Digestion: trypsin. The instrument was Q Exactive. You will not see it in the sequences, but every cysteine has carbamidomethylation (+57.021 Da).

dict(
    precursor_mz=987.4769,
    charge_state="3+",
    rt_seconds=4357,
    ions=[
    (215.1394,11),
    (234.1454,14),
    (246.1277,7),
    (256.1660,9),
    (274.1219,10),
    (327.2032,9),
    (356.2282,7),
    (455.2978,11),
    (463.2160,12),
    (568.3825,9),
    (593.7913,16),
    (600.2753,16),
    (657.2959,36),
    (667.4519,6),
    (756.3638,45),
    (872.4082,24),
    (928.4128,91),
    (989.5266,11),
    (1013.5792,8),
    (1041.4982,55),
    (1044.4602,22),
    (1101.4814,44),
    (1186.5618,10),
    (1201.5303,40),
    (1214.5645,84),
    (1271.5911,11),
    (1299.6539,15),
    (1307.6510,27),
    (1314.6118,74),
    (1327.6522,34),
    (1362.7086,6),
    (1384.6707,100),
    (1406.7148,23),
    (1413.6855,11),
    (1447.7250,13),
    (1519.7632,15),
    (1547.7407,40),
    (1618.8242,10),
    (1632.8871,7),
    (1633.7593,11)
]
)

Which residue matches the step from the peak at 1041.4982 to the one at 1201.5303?
The observed gap, 160.0321, agrees with the residue mass of cysteine (C) with carbamidomethylation, 160.0306.

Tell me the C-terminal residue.
K = lysine.

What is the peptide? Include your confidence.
{"ADVSLDRN[Deamidated]GDGIIGYVLCIGDVGHNDSK": 0.95}

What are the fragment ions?
b14: 1384.67
y9: 928.41
b12: 1214.56
y12: 1314.61
y10: 1041.50
y7: 756.36
b11: 1101.48
y11: 1201.53
b15: 1547.74
y6: 657.30
b13: 1327.65
b8: 872.41
b10: 1044.46
y5: 600.28
a13: 1299.65
y2: 234.15
y4: 463.22
y13: 1413.69
y15: 1633.76
LC internal: 274.12
LC-CO internal: 246.13

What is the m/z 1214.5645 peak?
m/z 1214.5645 is assigned as b12, that is, the first 12 residues (ADVSLDRNGDGI), charge 1+.

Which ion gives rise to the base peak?
m/z 1384.6707 represents b14, namely the first 14 residues (ADVSLDRNGDGIIG), charge 1+.

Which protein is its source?
Glucose/galactose-binding lipoprotein (mglB, A0A0B7GVQ8, Treponema phagedenis), residues 88 to 115 (shared; other genes: 1).